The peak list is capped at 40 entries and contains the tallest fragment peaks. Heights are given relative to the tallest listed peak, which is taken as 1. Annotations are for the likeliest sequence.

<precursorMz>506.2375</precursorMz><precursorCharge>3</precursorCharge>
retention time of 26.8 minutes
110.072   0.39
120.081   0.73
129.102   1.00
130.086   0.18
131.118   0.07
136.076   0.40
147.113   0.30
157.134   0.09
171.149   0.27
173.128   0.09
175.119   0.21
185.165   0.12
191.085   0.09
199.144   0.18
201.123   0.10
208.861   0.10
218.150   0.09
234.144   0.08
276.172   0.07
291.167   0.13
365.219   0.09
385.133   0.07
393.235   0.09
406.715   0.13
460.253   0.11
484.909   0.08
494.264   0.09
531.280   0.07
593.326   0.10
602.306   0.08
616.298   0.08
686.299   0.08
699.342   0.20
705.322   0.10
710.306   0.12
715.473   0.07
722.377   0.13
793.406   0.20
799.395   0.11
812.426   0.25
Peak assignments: 147.113 is y1 +K, 218.150 is y2 +A, 365.219 is y3 +F, 494.264 is y4 +E, 593.326 is y5 +V, 722.377 is y6 +E, 793.406 is y7 +A, 129.102 is y1-H2O, 130.086 is y1-NH3, 201.123 is y2-NH3, 385.133 is b4-CH4SO, 191.085 is a2, 120.081 is imm(F)
Best hit: M[+15.9949]ADDFKAEVEFAK - near certain
Monoisotopic mass: 1515.6915 Da; Precursor error: -0.6 ppm; Explained intensity: 46%; Bonds covered: 7 of 12; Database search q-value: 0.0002

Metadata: The sample was taken from Pocillopora acuta. Recorded for this sample: material: whole larvae (pool of 10); time: planula larva. Proteins were proteolysed with trypsin. Peptides were fragmented with HCD and the spectra were recorded on Q Exactive HF.